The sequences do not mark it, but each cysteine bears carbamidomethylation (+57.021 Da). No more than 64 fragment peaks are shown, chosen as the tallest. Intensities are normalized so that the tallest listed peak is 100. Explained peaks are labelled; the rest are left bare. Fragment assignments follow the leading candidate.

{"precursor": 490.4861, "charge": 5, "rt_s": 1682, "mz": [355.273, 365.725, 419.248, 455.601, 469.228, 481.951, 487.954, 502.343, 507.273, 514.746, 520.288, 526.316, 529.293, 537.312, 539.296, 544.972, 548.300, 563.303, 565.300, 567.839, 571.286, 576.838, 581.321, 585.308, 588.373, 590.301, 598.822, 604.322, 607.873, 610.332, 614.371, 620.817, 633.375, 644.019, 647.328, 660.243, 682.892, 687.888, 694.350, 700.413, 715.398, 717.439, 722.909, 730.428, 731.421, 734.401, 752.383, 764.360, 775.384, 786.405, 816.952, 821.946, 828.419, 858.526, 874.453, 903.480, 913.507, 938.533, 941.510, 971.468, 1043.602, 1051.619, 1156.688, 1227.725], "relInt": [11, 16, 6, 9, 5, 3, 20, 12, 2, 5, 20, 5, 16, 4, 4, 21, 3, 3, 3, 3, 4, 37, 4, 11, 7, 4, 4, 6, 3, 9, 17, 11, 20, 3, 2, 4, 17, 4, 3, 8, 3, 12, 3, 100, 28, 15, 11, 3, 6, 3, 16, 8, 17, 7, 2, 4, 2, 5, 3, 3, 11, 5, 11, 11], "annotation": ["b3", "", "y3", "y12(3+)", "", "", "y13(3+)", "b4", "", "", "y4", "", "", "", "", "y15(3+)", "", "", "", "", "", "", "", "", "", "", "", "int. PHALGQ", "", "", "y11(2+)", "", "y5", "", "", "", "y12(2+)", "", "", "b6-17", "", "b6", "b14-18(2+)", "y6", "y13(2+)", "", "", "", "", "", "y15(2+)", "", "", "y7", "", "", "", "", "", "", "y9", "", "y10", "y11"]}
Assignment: KIIFTNVGNPHALGQKPLTFPR
Confidence: firm
Modified residues: none | Formula: C114H182N32O28 | Mass error: +5.7 ppm | Backbone bonds with an ion: 14 of 21 | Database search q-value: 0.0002 | Residues the ladder does not order: K1-I3, T5-N6, G8-N9, G14-Q15, F20-R22

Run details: Sample species: Arabidopsis thaliana. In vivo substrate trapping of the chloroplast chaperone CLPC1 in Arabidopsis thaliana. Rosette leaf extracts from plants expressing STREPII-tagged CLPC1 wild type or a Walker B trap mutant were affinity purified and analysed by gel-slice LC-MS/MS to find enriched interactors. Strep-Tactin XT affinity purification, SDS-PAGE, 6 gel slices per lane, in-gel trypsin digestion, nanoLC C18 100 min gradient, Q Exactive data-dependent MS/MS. Conditions of this sample: material: rosette leaf, StrepTactin affinity eluate. The digesting enzyme was trypsin. Spectrometer: Q Exactive.